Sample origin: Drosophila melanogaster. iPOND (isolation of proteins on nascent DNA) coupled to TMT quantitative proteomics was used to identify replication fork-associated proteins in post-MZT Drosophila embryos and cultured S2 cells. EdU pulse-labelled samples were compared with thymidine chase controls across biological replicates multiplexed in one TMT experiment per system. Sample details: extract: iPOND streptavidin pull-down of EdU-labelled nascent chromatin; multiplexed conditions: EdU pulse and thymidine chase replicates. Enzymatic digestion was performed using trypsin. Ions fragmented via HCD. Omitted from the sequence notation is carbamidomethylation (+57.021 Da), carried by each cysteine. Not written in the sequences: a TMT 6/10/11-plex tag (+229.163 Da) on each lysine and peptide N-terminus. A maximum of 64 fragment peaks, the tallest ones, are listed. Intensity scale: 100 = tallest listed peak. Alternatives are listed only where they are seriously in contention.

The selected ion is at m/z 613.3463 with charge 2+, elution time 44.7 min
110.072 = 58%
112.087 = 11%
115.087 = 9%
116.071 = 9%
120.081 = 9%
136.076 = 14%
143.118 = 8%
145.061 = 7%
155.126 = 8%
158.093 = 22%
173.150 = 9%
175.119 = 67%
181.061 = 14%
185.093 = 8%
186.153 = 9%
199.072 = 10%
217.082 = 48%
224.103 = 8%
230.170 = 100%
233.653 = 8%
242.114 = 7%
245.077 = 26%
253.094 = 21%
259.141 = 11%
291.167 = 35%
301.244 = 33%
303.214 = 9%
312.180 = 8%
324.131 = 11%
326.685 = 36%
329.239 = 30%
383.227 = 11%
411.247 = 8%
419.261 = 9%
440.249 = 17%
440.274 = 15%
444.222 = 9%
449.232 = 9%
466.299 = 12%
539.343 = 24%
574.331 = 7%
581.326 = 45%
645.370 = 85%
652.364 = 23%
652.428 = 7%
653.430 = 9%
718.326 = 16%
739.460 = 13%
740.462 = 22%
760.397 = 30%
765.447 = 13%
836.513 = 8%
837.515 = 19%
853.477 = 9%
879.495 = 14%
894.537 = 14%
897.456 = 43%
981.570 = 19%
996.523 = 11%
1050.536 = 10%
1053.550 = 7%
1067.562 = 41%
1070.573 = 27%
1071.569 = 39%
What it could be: {"VHDALNATR": "99%"}
Formula: C49[13C]4H89N16[15N]O16; Calculated mass: 1224.6778 Da; Mass error: +0.2 ppm; Matched intensity: 55%; Protein match: Heat shock protein 60A (Hsp60A, O02649); Neutral mass: 1224.678 Da; Order not shown by the fragments: A7-T8
Identified fragments: 175.12 -> y1 | 574.33 -> y5 | 645.37 -> y6 | 760.40 -> y7 | 897.46 -> y8 | 449.23 -> y8 2+ | 329.24 -> b1 | 466.30 -> b2 | 581.33 -> b3 | 652.36 -> b4 | 326.69 -> b4 2+ | 765.45 -> b5 | 383.23 -> b5 2+ | 879.50 -> b6 | 440.25 -> b6 2+ | 158.09 -> y1-NH3 | 259.14 -> y2-NH3 | 444.22 -> y4-NH3 | 301.24 -> a1 | 253.09 -> int. HD | 324.13 -> int. HDA | 110.07 -> Imm-H | 112.09 -> Imm-R-NH3 | 230.17 -> tag ion